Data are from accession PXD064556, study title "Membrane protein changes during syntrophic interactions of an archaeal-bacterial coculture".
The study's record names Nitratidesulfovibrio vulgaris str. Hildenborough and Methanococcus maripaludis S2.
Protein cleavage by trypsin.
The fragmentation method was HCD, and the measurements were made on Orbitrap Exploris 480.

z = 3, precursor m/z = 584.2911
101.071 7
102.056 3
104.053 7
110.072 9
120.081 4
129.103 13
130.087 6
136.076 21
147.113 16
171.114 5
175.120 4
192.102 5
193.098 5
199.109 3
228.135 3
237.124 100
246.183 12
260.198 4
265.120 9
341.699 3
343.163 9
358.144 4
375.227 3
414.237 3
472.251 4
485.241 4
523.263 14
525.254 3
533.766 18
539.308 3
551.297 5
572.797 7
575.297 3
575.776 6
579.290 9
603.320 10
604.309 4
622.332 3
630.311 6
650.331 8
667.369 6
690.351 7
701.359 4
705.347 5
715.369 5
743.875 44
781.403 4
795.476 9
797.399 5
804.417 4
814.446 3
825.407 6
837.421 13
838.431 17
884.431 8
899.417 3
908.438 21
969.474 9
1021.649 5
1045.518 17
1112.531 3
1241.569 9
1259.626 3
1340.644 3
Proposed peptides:
1. TYGGIDVHAFSPMEVK (confidence 0.99)
Molecular formula: C79H119N19O24S
Calculated monoisotopic mass: 1749.8396 Da
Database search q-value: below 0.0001
Neutral mass: 1749.851 Da
Residues the ladder does not order: G4-I5, H8-A9, P12-M13
Labelled peaks: Imm-E at 102.06 | Imm-M at 104.05 | Imm-H at 110.07 | Imm-F at 120.08 | y1-H2O at 129.10 | y1-NH3 at 130.09 | Imm-Y at 136.08 | y1 at 147.11 | int(GI) at 171.11 | int(GGI) at 228.14 | a2 at 237.12 | y2 at 246.18 | b2 at 265.12 | int(GGID) at 343.16 | int(PME) at 358.14 | y3 at 375.23 | y9++ at 523.26 | y10++ at 572.80 | y5 at 603.32 | y11++ at 630.31 | y6 at 690.35 | y13++ at 715.37 | y14++ at 743.88 | y15++ at 825.41 | y7 at 837.42 | y9 at 1045.52 | y11 at 1259.63